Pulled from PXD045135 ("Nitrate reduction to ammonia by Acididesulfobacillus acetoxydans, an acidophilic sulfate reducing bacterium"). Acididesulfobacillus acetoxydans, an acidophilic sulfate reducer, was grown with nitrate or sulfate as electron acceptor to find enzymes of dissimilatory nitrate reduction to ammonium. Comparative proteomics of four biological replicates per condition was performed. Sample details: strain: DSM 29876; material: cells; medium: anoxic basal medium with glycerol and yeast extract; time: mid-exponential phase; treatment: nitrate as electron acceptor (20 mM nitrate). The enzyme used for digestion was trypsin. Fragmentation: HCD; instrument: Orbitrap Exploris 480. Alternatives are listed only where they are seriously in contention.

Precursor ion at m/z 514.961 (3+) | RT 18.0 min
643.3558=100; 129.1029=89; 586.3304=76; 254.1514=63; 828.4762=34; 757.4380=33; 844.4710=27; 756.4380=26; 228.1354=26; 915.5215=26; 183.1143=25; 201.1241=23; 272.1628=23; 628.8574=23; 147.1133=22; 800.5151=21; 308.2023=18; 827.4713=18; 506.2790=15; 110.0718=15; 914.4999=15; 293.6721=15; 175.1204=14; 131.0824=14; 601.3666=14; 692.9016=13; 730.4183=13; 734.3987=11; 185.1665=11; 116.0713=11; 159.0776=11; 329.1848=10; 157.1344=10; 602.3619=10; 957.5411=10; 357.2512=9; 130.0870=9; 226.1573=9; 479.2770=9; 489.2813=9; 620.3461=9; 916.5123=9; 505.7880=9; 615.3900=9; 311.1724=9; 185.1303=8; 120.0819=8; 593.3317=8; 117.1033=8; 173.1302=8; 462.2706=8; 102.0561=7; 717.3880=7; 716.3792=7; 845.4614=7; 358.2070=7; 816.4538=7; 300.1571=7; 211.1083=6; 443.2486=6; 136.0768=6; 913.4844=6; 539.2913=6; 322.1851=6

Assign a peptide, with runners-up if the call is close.
SAKADILNDIRAQK - 0.99

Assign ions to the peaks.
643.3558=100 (unknown); 129.1029=89 (y1-H2O); 586.3304=76 (b6); 254.1514=63 (unknown); 828.4762=34 (unknown); 757.4380=33 (unknown); 844.4710=27 (y7); 756.4380=26 (unknown); 228.1354=26 (unknown); 915.5215=26 (unknown); 183.1143=25 (unknown); 201.1241=23 (unknown); 272.1628=23 (unknown); 628.8574=23 (y11^2); 147.1133=22 (y1); 800.5151=21 (unknown); 308.2023=18 (y5^2); 827.4713=18 (unknown); 506.2790=15 (unknown); 110.0718=15 (unknown); 914.4999=15 (unknown); 293.6721=15 (unknown); 175.1204=14 (unknown); 131.0824=14 (a2); 601.3666=14 (unknown); 692.9016=13 (y12^2); 730.4183=13 (y6); 734.3987=11 (unknown); 185.1665=11 (unknown); 116.0713=11 (unknown); 159.0776=11 (b2); 329.1848=10 (y3-NH3); 157.1344=10 (unknown); 602.3619=10 (unknown); 957.5411=10 (y8); 357.2512=9 (unknown); 130.0870=9 (y1-NH3); 226.1573=9 (unknown); 479.2770=9 (y8^2); 489.2813=9 (unknown); 620.3461=9 (y11-NH3^2); 916.5123=9 (unknown); 505.7880=9 (unknown); 615.3900=9 (y5); 311.1724=9 (unknown); 185.1303=8 (unknown); 120.0819=8 (unknown); 593.3317=8 (y10^2); 117.1033=8 (unknown); 173.1302=8 (unknown); 462.2706=8 (y12^3); 102.0561=7 (unknown); 717.3880=7 (unknown); 716.3792=7 (unknown); 845.4614=7 (unknown); 358.2070=7 (b4); 816.4538=7 (unknown); 300.1571=7 (int ADI); 211.1083=6 (unknown); 443.2486=6 (unknown); 136.0768=6 (unknown); 913.4844=6 (unknown); 539.2913=6 (unknown); 322.1851=6 (unknown)
Further peaks fit a co-eluting peptide: LSALGPGGLSR/2 at m/z 514.30, with y1 at 175.1204, b2 at 201.1241, b3 at 272.1628, y5 at 489.2813, y7 at 643.3558, y8 at 756.4380, y9 at 827.4713